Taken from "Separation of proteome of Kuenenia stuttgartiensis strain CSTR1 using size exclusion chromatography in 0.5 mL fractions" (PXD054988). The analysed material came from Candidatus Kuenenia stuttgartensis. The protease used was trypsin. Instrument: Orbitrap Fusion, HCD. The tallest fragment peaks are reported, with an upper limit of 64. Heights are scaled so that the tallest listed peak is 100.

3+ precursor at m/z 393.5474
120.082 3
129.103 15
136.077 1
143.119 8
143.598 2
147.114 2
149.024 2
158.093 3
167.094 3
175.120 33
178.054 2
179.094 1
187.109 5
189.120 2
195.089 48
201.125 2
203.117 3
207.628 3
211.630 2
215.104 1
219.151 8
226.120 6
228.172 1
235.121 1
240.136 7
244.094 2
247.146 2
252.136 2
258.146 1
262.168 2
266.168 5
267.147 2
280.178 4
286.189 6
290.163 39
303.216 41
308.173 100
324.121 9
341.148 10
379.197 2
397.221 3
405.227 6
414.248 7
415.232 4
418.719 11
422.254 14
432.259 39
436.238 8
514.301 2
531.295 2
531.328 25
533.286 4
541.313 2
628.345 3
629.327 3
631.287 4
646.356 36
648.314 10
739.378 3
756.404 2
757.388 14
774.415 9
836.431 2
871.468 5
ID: HGIPQDVEKR
Estimated probability: 0.99
Not ruled out: none
PTMs: none
Calculated mass: 1177.6204 Da
Precursor mass error: +0.0 ppm
Share of listed intensity explained: 83%
Source protein: 5-methyltetrahydrofolate:corrinoid/iron-sulfur protein co-methyltransferase (acsE, Q1PYX7)
Position in protein: 127-136
Organism: Kuenenia stuttgartiensis
Matched peaks: {"y2-NH3^2+": 143.598, "y1-NH3": 158.093, "a2": 167.094, "y1": 175.120, "DV-CO internal": 187.109, "b2": 195.089, "b4^2+": 203.117, "y3-H2O^2+": 207.628, "DV internal": 215.104, "PQ internal": 226.120, "EK-H2O internal": 240.136, "QD internal": 244.094, "EK internal": 258.146, "y4^2+": 266.168, "b5^2+": 267.147, "a3": 280.178, "y2-NH3": 286.189, "b3-H2O": 290.163, "y2": 303.216, "b3": 308.173, "PQD internal": 341.148, "y6-NH3^2+": 379.197, "b4": 405.227, "y3-H2O": 414.248, "y3-NH3": 415.232, "y3": 432.259, "y7^2+": 436.238, "y4-NH3": 514.301, "y4": 531.328, "b5": 533.286, "y5-H2O": 628.345, "y5-NH3": 629.327, "b6-NH3": 631.287, "y5": 646.356, "b6": 648.314, "y6-H2O": 756.404, "y6-NH3": 757.388, "y6": 774.415, "y7": 871.468}